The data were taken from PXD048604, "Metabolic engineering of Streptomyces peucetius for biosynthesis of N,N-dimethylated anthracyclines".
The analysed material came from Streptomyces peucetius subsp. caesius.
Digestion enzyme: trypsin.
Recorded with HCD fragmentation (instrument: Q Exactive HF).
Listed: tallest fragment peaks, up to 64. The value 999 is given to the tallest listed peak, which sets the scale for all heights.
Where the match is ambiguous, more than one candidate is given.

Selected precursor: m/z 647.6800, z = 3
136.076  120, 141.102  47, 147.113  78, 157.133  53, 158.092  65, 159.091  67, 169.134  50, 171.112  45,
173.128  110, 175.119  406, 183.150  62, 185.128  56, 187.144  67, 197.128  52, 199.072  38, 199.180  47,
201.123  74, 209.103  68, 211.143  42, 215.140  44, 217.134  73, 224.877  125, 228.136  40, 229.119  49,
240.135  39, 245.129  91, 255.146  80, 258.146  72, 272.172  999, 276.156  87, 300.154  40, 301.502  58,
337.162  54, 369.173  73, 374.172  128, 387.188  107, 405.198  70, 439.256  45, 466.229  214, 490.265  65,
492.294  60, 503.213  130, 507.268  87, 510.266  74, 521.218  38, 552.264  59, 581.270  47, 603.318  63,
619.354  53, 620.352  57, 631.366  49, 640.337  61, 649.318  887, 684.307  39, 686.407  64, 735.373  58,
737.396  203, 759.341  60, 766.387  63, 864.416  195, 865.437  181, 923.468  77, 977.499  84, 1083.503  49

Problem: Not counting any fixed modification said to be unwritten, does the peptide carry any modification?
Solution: Modifications to report: none.

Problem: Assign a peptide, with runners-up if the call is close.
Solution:
1. AHQVALDELVGAPPVGDPR [99%]

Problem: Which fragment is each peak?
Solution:
m/z 175.119: y1
m/z 272.172: y2
m/z 640.337: y6
m/z 737.396: y7
m/z 865.437: y9
m/z 209.103: b2
m/z 337.162: b3
m/z 507.268: b5
m/z 620.352: b6
m/z 735.373: b7
m/z 864.416: b8
m/z 977.499: b9
m/z 158.092: y1-NH3
m/z 255.146: y2-NH3
m/z 245.129: b5-H2O 2+
m/z 603.318: b6-NH3
m/z 157.133: internal-AL-CO
m/z 169.134: internal-PV-CO
m/z 171.112: internal-VA
m/z 185.128: internal-AL
m/z 197.128: internal-PV
m/z 201.123: internal-LD-CO
m/z 228.136: internal-QV
m/z 229.119: internal-LD
m/z 300.154: internal-ALD
m/z 369.173: internal-PVGD
m/z 466.229: internal-PPVGD

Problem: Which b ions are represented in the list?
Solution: b2, b3, b5, b6, b7, b8 and b9.

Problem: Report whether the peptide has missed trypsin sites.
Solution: There are none.

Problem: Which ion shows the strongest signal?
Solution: That peak, m/z 272.172, is y2: the last 2 residues (PR), charge 1+.